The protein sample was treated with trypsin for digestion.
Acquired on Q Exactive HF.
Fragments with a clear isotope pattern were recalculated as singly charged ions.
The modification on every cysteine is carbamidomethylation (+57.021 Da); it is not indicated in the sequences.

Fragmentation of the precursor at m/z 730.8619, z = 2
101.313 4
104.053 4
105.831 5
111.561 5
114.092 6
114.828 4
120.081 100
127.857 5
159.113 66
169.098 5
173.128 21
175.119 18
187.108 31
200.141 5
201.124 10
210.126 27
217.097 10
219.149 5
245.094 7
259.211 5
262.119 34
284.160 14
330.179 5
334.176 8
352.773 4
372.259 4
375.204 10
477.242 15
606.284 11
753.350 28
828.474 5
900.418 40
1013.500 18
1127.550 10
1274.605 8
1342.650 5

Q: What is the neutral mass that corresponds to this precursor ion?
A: 1459.709 Da, found by subtracting 1.00728 from the m/z and multiplying the difference by 2.

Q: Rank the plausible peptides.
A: SVFNLFFENSTR (confidence 0.99)

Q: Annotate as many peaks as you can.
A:
175.119,y1+
477.242,y4+
606.284,y5+
753.350,y6+
900.418,y7+
1013.500,y8+
1127.550,y9+
1274.605,y10+
187.108,b2+
334.176,b3+
169.098,b2-H2O+
159.113,a2+
262.119,FN internal
375.204,FNL internal
120.081,immonium F

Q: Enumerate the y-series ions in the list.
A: y1, y4, y5, y6, y7, y8, y9 and y10.